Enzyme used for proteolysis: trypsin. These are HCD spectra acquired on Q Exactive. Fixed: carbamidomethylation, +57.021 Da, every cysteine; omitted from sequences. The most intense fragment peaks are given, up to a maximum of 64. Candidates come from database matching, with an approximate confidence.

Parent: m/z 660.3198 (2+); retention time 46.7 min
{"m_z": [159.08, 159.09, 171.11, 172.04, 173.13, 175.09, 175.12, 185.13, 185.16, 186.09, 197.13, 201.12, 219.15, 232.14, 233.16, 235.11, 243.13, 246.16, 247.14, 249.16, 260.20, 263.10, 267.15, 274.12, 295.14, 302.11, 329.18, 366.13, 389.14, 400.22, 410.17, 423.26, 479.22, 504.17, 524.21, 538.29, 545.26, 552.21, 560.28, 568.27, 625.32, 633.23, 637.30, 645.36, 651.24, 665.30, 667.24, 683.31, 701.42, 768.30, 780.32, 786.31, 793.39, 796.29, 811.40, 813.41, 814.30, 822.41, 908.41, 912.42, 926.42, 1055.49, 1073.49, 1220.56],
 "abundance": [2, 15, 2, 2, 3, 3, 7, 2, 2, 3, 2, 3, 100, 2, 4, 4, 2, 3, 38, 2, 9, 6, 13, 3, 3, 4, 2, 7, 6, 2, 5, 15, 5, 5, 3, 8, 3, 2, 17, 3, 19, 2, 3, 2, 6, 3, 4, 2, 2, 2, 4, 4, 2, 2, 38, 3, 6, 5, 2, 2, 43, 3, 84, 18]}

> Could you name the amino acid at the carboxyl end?
Lysine (K).

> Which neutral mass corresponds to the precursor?
1318.625 Da; that is (m/z − 1.00728) times 2.

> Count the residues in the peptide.
10 residues.

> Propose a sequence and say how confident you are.
VFFDWSDYLK - 0.99

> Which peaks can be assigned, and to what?
260.20 -> y2 | 423.26 -> y3 | 538.29 -> y4 | 625.32 -> y5 | 811.40 -> y6 | 926.42 -> y7 | 1073.49 -> y8 | 1220.56 -> y9 | 247.14 -> b2 | 793.39 -> y6-18 | 908.41 -> y7-18 | 219.15 -> a2 | 235.11 -> internal FD-28 | 263.10 -> internal FD | 267.15 -> internal FF-28 | 274.12 -> internal WS | 295.14 -> internal FF | 302.11 -> internal DW | 366.13 -> internal SDY | 389.14 -> internal DWS | 410.17 -> internal FFD | 479.22 -> internal SDYL | 504.17 -> internal DWSD | 552.21 -> internal WSDY | 159.09 -> immonium W

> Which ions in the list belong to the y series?
y2, y3, y4, y5, y6, y7, y8 and y9.

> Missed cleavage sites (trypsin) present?
No site was missed.